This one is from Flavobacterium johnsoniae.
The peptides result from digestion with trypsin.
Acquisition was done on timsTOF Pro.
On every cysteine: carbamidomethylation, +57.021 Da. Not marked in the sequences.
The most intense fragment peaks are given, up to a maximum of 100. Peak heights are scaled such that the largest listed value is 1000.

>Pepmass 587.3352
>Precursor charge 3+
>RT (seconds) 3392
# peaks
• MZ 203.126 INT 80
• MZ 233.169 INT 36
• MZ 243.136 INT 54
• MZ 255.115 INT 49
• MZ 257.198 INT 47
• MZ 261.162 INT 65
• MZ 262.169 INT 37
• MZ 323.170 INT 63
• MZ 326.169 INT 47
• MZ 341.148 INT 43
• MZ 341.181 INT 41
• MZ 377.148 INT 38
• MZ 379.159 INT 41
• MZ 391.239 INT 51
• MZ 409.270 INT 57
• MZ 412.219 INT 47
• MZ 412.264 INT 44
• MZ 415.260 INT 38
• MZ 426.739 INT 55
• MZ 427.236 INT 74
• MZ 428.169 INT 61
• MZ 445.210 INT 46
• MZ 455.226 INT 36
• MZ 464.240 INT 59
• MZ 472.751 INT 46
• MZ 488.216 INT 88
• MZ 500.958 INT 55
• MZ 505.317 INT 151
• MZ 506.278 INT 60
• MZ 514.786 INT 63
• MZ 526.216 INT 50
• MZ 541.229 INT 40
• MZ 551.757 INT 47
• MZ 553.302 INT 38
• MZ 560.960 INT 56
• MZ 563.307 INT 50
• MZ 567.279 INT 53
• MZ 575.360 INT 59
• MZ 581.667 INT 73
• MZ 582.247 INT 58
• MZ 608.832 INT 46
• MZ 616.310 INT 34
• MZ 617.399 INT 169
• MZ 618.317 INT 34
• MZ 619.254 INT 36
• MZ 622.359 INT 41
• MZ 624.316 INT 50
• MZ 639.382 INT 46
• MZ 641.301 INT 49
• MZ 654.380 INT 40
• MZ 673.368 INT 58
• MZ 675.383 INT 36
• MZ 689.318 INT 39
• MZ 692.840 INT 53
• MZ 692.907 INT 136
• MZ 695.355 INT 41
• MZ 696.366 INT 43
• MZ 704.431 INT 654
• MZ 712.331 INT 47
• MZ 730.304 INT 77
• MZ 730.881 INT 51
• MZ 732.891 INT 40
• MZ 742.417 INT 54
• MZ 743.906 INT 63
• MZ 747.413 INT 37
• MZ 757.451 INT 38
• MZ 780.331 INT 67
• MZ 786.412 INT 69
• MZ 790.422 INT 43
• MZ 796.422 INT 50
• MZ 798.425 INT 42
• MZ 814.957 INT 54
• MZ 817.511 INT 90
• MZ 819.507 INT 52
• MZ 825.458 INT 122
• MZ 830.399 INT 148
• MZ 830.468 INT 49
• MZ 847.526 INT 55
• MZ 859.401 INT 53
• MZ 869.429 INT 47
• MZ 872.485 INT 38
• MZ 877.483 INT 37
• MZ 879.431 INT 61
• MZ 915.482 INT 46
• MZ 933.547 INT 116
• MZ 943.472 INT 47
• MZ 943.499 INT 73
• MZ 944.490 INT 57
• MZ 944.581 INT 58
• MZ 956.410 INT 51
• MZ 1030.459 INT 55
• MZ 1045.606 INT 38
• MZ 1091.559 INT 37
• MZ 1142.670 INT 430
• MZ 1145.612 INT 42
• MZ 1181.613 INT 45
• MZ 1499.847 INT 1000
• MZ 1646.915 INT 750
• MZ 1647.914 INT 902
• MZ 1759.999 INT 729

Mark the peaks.
| m/z | ion |
|---|---|
| 233.169 | a_2 |
| 257.198 | y_2-H2O |
| 261.162 | b_2 |
| 326.169 | int(PLD) |
| 377.148 | int(FDN) |
| 455.226 | int(DNKP) |
| 563.307 | b_10-H2O++ |
| 581.667 | parent-NH3+++ |
| 617.399 | y_5 |
| 618.317 | b_5 |
| 692.907 | y_12++ |
| 704.431 | y_6 |
| 814.957 | y_14-H2O++ |
| 817.511 | y_7 |
| 943.499 | b_8 |
| 1045.606 | y_9 |
| 1142.670 | y_10 |
| 1499.847 | y_13 |
| 1646.915 | y_14 |
| 1647.914 | y_14 13C |
| 1759.999 | parent |

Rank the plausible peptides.
LFDNKPLDISLTQKK
Certainty: confident, 98%

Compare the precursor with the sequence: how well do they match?
Theory gives m/z 587.3366; the error is then -2.4 ppm.

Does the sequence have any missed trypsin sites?
The missed-cleavage count is 1, with no cut after K14.

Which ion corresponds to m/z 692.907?
The peak at m/z 692.907 is assigned to y_12++, which represents the last 12 residues (NKPLDISLTQKK), charge 2+.

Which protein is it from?
cytochrome-c oxidase (SAMN05444388_105281, A0A1M5PA30), residues 625 to 639.